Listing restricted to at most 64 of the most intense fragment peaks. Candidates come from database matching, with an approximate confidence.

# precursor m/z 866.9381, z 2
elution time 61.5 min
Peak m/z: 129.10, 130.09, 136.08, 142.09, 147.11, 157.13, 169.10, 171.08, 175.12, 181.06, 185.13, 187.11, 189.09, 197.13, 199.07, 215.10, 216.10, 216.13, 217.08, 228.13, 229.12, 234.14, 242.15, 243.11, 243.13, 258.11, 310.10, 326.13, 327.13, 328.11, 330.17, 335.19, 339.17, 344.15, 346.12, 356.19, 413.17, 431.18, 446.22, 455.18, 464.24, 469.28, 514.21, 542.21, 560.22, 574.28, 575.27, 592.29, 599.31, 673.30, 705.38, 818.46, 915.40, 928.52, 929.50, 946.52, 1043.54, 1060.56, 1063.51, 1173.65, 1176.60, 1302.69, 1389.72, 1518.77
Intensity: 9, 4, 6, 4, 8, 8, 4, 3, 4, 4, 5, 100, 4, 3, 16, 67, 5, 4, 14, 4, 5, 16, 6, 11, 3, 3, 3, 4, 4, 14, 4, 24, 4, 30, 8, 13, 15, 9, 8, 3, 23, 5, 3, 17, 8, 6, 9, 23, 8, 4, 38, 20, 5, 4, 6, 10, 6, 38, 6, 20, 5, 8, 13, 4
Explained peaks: 147.11 (y1 +K) | 234.14 (y2 +S) | 335.19 (y3 +T) | 464.24 (y4 +E) | 592.29 (y5 +Q) | 705.38 (y6 +L) | 818.46 (y7 +I) | 946.52 (y8 +Q) | 1060.56 (y9 +N) | 1173.65 (y10 +I) | 1302.69 (y11 +Q[Deamidated]) | 1389.72 (y12 +S) | 1518.77 (y13 +E) | 215.10 (b2 +DV) | 344.15 (b3 +E) | 431.18 (b4 +S) | 560.22 (b5 +Q[Deamidated]) | 673.30 (b6 +I) | 915.40 (b8 +NQ) | 129.10 (y1-H2O) | 130.09 (y1-NH3) | 216.13 (y2-H2O) | 446.22 (y4-H2O) | 574.28 (y5-H2O) | 575.27 (y5-NH3) | 929.50 (y8-NH3) | 1043.54 (y9-NH3) | 326.13 (b3-H2O) | 413.17 (b4-H2O) | 542.21 (b5-H2O) | 187.11 (a2) | 171.08 (TS-H2O internal) | 189.09 (TS internal) | 199.07 (ES-H2O internal) | 217.08 (ES internal) | 228.13 (IN internal) | 229.12 (VE internal) | 242.15 (QI internal) | 243.11 (NQ internal) | 243.13 (Q[Deamidated]I internal) | 258.11 (QE internal) | 328.11 (ESQ[Deamidated]-H2O internal) | 330.17 (SQ[Deamidated]I internal) | 346.12 (ESQ[Deamidated] internal) | 356.19 (INQ internal) | 469.28 (INQI internal)
Best hit: DVESQ[Deamidated]INQILQETSK (0.99)
Theoretical neutral mass: 1731.8527 Da
Error: +5.2 ppm
Backbone bonds with an ion: 13 of 14
Protein match: Extracellular solute-binding protein family 1 (Cthe_1020, A3DE73)
Neutral mass: 1731.862 Da
Order not shown by the fragments: D1-V2

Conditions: Protease used: trypsin. MS2 spectra: HCD, acquired on Q Exactive.